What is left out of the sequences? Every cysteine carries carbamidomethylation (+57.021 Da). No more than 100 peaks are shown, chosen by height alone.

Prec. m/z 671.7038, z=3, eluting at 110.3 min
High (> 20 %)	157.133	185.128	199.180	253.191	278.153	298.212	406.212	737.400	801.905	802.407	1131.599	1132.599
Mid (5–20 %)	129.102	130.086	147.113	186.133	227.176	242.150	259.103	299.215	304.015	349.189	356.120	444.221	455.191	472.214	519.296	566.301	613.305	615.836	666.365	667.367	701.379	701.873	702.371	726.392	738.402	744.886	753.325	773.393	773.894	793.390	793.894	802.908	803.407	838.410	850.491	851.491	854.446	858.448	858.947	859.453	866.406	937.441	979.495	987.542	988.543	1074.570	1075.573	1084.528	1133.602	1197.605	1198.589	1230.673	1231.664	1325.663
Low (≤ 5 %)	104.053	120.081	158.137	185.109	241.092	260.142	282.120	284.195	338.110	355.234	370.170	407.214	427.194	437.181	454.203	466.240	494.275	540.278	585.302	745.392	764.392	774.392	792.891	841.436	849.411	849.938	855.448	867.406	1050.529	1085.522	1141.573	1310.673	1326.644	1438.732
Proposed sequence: IAIIGGSGNVGSHIAFLGAMK [very high]
Modified residues: none | Elemental formula: C90H149N25O25S | Intensity explained: 77% | Source protein: Malate dehydrogenase (mdh, A0AAI8MPJ8) | Location: 5-25 | Residues the ladder does not order: I1-A2, S7-N9
Assignments:
* 185.128 = b2
* 801.905 = y17^2
* 1131.599 = y11
* 157.133 = a2
* 298.212 = b3
* 802.407 = y17^2 13C
* 737.400 = y7
* 199.180 = internal-II-CO
* 1132.599 = y11 13C
* 406.212 = y4
* 278.153 = y2
* 147.113 = y1
* 858.448 = y18^2
* 519.296 = y5
* 666.365 = y6
* 802.908 = y17^2 13C2
* 987.542 = y9
* 129.102 = y1-H2O
* 858.947 = y18^2 13C
* 850.491 = y8
* 1074.570 = y10
* 1133.602 = y11 13C2
* 793.390 = y17-NH3^2
* 859.453 = y18^2 13C2
* 227.176 = internal-II
* 851.491 = y8 13C
* 186.133 = b2 13C
* 130.086 = y1-NH3
* 773.393 = y16^2
* 773.894 = y16^2 13C
* 1230.673 = y12
* 744.886 = y15^2
* 349.189 = y3
* 738.402 = y7 13C
* 988.543 = y9 13C
* 299.215 = b3 13C
* 242.150 = internal-LGA
* 793.894 = y17-NH3^2 13C
* 1075.573 = y10 13C
* 615.836 = y12^2
* 259.103 = internal-SGN
* 803.407 = y17^2 13C3
* 566.301 = y11^2
* 667.367 = y6 13C
* 407.214 = y4 13C
* 241.092 = internal-SGN-H2O
* 120.081 = imm. F
* 355.234 = internal-AIIG
* 774.392 = y16^2 13C2
* 104.053 = imm. M
* 764.392 = y16-H2O^2
* 260.142 = y2-H2O
* 494.275 = y9^2
* 284.195 = internal-IIG
* 849.938 = y18-NH3^2
* 745.392 = y15^2 13C
* 282.120 = internal-GSH
* 158.137 = a2 13C

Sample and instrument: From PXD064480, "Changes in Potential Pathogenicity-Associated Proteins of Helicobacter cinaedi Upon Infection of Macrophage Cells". The sample is from Helicobacter cinaedi CCUG 18818 = ATCC BAA-847. Recorded for this sample: strain: ATCC BAA-847. Digested with trypsin. What were the spectra measured on? Q Exactive HF.